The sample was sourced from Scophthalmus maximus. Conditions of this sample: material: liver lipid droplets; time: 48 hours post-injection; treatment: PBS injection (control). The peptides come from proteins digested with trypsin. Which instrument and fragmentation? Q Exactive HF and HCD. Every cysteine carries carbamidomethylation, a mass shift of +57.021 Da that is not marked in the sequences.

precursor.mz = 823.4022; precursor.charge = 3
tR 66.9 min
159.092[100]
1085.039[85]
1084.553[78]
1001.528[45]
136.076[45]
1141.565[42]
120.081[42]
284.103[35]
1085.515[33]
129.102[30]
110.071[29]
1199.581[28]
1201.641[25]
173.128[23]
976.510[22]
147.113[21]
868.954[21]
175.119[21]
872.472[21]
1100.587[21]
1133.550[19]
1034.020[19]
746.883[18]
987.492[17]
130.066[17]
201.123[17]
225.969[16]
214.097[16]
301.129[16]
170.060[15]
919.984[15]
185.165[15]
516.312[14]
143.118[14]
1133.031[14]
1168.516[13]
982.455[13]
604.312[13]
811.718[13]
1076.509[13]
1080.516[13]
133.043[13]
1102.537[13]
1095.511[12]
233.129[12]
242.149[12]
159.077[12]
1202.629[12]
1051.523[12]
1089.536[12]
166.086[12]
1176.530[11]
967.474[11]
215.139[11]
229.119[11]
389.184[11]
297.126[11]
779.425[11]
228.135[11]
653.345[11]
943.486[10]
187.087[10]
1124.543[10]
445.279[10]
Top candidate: WNTDNTLATEVTVEDQLAQGLK with a sodium ion in place of a proton (+21.982 Da) (unlocalised) (prob. 0.90)
Precursor neutral mass: 2467.185 Da
Peak annotations:
- 129.102: y1-H2O
- 147.113: y1
- 159.092: imm(W)
- 284.103: b2-NH3
- 301.129: b2
- 445.279: y4
- 516.312: y5
- 868.954: y16++
- 872.472: y8
- 976.510: y18++
- 1001.528: y9
- 1034.020: y19++
- 1084.553: y20++
- 1100.587: y10
- 1133.031: y21-NH3++
- 1141.565: y21++
- 1201.641: y11